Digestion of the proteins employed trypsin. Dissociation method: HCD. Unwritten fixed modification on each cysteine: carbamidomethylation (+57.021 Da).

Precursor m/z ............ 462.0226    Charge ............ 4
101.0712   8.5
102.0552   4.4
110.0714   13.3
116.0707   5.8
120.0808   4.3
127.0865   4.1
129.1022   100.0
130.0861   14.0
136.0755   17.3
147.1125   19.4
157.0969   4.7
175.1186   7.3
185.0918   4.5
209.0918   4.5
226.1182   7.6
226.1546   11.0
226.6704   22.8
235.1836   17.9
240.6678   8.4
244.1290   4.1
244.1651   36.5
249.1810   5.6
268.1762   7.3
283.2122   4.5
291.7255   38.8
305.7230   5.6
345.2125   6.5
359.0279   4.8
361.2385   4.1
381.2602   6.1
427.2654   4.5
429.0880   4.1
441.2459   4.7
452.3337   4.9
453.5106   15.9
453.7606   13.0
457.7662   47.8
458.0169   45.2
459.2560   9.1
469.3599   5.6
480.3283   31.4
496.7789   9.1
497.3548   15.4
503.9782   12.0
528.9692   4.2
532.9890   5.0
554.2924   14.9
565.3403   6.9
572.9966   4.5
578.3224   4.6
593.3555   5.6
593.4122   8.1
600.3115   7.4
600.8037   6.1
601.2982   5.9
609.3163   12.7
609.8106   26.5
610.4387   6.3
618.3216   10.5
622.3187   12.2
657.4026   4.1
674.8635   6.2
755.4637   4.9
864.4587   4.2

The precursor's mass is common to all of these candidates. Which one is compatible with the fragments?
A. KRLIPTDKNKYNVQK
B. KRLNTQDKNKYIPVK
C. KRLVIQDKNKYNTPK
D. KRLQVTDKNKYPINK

C; KRLVIQDKNKYNTPK.

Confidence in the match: 99%
Peak annotations: 101.07 (imm(Q)), 129.10 (y1-H2O), 130.09 (y1-NH3), 136.08 (imm(Y)), 147.11 (y1), 226.15 (y2-H2O), 240.67 (b4-NH3²⁺), 244.13 (int DK), 244.17 (y2), 249.18 (b4²⁺), 268.18 (b2-NH3), 305.72 (b5²⁺), 345.21 (y3), 361.24 (b6-NH3²⁺), 381.26 (b3-NH3), 427.27 (b7²⁺), 441.25 (y4-H2O), 457.77 (p-NH3⁴⁺), 458.02 (p-NH3⁴⁺+i), 459.26 (y4), 469.36 (a4), 480.33 (b4-NH3), 496.78 (y8²⁺), 497.35 (b4), 554.29 (y9²⁺), 573.00 (y14³⁺), 593.41 (b5-NH3), 609.32 (y10-H2O²⁺), 609.81 (y10-NH3²⁺), 610.44 (b5), 618.32 (y10²⁺), 622.32 (y5), 674.86 (y11²⁺), 864.46 (y7)